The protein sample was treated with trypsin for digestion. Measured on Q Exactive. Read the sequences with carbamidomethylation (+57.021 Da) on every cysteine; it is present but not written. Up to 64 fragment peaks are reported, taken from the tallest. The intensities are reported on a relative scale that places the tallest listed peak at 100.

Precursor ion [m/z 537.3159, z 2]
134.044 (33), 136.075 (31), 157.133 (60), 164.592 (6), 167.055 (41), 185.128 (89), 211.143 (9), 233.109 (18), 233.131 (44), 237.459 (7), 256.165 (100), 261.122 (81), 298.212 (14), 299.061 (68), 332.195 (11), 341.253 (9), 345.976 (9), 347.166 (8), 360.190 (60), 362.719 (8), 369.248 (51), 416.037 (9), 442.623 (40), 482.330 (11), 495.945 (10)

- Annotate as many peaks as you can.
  [(134.044, "y1 +D"), (233.109, "y2 +V"), (185.128, "b2 +AL"), (256.165, "b3 +A"), (369.248, "b4 +L"), (482.330, "b5 +L"), (157.133, "a2"), (341.253, "a4"), (211.143, "internal-LP"), (261.122, "internal-PY"), (298.212, "internal-LAL"), (360.190, "internal-PYV"), (136.075, "imm Y")]

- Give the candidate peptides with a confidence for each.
  - ALALLPYVVD (confidence 99%)

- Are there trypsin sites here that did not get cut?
  No.

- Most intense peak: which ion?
  Peak at m/z 256.165, assigned b3: the first 3 residues (ALA), charge 1+.

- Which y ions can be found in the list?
  y1 and y2.

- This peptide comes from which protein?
  Small ribosomal subunit protein bS18 (rpsR, A0AA87NP69, Treponema medium), residues 93 to 102.